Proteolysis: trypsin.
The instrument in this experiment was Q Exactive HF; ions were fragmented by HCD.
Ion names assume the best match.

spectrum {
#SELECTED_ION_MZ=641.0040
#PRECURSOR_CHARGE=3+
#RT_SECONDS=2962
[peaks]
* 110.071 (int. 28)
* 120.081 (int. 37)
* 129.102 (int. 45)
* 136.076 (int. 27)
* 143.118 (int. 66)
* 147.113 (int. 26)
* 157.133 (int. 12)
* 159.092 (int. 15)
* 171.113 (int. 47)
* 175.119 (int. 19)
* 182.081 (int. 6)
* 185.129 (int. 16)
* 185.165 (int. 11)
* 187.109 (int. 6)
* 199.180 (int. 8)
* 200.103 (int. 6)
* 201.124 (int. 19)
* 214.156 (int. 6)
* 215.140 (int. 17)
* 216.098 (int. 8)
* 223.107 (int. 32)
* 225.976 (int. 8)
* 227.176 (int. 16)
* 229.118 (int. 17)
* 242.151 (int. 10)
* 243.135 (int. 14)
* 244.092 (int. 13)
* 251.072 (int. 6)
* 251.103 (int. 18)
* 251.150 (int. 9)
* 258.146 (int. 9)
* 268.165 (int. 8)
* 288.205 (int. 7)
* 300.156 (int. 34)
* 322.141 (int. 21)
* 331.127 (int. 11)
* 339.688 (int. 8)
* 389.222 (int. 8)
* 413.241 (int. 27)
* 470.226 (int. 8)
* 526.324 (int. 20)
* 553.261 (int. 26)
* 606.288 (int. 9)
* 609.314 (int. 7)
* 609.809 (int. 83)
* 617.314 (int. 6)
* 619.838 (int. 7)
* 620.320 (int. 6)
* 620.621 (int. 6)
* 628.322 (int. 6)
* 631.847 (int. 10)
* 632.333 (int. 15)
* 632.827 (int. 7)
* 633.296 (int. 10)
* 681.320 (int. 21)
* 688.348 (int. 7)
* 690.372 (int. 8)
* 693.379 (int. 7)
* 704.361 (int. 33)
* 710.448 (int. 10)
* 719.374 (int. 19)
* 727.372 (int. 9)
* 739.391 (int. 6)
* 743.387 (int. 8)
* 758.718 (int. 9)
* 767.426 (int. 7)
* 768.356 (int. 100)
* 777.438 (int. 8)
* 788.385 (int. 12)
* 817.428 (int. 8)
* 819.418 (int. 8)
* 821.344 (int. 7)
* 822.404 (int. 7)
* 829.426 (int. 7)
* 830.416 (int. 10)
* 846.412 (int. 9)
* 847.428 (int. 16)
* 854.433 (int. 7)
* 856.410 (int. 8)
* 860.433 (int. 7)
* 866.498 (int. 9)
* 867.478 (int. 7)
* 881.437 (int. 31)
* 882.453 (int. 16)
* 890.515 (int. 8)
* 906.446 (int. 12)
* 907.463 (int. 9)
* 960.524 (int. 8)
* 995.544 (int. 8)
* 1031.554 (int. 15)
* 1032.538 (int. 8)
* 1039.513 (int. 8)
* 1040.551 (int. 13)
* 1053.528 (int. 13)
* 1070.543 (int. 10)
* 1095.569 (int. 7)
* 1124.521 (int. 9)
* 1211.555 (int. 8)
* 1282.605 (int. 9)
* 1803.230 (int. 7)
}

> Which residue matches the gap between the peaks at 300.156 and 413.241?
The residue matching the gap of 113.085 is leucine or isoleucine (L/I), residue mass 113.084.

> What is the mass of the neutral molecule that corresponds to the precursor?
Mass (neutral) 1919.990 Da, computed as (m/z − 1.00728) × 3.

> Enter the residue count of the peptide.
The peptide has 18 residues.

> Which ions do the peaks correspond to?
147.113 (y1); 553.261 (y5); 681.320 (y6); 768.356 (y7); 881.437 (y8); 1124.521 (y10); 1211.555 (y11); 606.288 (y11++); 1282.605 (y12); 171.113 (b2); 300.156 (b3); 413.241 (b4); 526.324 (b5); 710.448 (b7); 1040.551 (b10); 129.102 (y1-H2O); 201.124 (y2-NH3); 704.361 (y7-CH4SO); 633.296 (y12-NH3++); 143.118 (a2); 331.127 (internal SNE)

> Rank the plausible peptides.
1. AVELLLASNEISQSM[+15.9949]TAK (very strong, 99%)
Apparently also in the isolation window: SYALQLSDWAK, charge 2, m/z 641.33; its peaks: 251.103 (b2); 322.141 (b3); 719.374 (y6); 847.428 (y7); 1031.554 (y9)